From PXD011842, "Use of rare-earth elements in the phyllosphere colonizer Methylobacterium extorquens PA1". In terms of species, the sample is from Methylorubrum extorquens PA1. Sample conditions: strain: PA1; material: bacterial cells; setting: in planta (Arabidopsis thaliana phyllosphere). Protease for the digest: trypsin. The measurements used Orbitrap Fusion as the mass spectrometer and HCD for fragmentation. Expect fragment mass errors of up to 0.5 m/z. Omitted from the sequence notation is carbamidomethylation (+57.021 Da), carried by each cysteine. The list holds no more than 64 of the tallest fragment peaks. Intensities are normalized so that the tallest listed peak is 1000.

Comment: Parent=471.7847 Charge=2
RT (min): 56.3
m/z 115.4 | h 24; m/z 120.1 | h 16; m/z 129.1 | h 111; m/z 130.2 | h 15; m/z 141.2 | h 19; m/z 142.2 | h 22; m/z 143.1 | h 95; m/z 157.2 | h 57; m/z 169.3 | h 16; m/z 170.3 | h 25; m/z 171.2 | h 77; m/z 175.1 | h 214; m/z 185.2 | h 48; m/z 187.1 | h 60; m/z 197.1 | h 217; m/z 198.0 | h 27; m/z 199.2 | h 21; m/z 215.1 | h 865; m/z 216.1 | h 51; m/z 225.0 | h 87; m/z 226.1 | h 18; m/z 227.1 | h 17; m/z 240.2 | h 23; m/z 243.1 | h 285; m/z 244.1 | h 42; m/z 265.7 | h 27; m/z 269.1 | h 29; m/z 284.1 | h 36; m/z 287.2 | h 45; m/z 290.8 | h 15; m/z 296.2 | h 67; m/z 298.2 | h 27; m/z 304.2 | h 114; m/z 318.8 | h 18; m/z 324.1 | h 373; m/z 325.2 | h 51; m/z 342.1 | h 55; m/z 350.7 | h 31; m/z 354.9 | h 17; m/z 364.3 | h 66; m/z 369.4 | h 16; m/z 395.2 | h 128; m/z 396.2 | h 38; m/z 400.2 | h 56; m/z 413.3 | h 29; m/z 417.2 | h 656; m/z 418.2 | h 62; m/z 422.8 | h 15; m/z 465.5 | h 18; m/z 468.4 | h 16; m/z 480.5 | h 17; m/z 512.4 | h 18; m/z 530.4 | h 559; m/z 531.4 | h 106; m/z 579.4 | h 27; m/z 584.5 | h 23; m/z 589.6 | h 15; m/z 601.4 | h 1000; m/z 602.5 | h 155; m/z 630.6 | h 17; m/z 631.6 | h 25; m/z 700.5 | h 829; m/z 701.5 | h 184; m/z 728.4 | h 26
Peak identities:
175.1	y1 +R
304.2	y2 +E
417.2	y3 +L
530.4	y4 +I
265.7	y4++
601.4	y5 +A
700.5	y6 +V
243.1	b2 +EI
342.1	b3 +V
413.3	b4 +A
157.2	y1-H2O
287.2	y2-NH3
400.2	y3-NH3
225.0	b2-H2O
324.1	b3-H2O
395.2	b4-H2O
215.1	a2
396.2	b4-H2O iso1
418.2	y3 iso1
531.4	y4 iso1
602.5	y5 iso1
701.5	y6 iso1
Candidate: EIVAILER
Match confidence: very strong, 99%
Calculated mass: 941.5546 Da
Precursor error: +0.3 ppm
Share of listed intensity explained: 79%
Cleavages seen: 6 of 7
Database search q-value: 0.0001